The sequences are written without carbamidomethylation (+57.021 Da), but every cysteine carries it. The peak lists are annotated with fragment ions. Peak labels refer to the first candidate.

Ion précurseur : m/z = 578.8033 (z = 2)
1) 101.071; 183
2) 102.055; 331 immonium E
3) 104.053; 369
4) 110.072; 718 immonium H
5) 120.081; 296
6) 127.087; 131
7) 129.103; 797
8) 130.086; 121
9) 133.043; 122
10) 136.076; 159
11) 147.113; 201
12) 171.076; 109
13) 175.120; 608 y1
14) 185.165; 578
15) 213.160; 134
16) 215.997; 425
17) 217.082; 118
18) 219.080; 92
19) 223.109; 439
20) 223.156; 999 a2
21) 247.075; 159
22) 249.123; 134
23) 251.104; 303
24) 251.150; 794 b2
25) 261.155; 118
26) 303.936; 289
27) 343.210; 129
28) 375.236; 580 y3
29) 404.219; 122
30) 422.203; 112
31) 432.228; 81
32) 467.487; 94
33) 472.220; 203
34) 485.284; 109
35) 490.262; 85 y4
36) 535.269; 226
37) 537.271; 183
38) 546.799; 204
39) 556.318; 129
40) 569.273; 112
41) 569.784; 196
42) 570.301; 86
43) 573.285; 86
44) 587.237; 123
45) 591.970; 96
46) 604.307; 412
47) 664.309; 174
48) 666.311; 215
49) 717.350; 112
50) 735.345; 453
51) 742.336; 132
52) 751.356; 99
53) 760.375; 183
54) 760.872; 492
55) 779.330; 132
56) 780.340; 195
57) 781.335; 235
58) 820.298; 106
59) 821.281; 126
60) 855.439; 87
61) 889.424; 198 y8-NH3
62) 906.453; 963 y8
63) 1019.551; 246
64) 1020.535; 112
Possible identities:
  HITESVN[Deamidated]SIR, 99%
Modified residues: deamidation on N7; Formula: C48H81N15O18; Monoisotopic mass: 1155.5884 Da; Mass error: +3.1 ppm; Intensity explained: 32%; Backbone bonds with an ion: 4 of 9; Species: Mus musculus; Neutral mass: 1155.592 Da; Residues the ladder does not order: H1-I2, T3-V6, S8-I9

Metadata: The sample was obtained from Mus musculus. Sample details: genotype: wild type; health: healthy. Digestion enzyme: trypsin. Instrument: Q Exactive HF-X (fragmentation by HCD).